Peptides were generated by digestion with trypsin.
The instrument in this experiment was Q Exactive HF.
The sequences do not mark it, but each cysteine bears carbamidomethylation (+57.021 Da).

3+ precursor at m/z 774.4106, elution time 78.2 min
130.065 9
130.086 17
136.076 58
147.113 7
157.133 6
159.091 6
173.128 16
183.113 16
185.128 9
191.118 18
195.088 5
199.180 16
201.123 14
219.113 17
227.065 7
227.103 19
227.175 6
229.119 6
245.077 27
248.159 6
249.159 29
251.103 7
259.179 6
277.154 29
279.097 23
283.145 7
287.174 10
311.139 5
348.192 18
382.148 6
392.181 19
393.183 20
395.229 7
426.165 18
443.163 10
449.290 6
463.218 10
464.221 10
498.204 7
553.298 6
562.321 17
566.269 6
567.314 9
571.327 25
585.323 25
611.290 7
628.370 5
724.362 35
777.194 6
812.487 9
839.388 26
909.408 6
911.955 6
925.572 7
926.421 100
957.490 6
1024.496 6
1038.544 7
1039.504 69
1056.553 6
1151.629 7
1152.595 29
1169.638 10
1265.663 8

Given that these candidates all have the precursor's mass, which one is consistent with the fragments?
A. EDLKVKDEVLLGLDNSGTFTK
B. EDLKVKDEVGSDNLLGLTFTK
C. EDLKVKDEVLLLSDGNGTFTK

Answer: C

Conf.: 0.99
Identified fragments: y1-NH3 at 130.086 | y1 at 147.113 | internal LS-CO at 173.128 | internal LS-H2O at 183.113 | internal LL-CO at 199.180 | internal LS at 201.123 | b2-H2O at 227.065 | internal LL at 227.175 | internal DL at 229.119 | b2 at 245.077 | y2 at 248.159 | y5^2+ at 277.154 | y3 at 395.229 | y5 at 553.298 | b5-H2O at 567.314 | b5 at 585.323 | y7 at 724.362 | y8 at 839.388 | y9 at 926.421 | b8 at 957.490 | b9-H2O at 1038.544 | y10 at 1039.504 | b9 at 1056.553 | b10-H2O at 1151.629 | y11 at 1152.595 | b10 at 1169.638 | y12 at 1265.663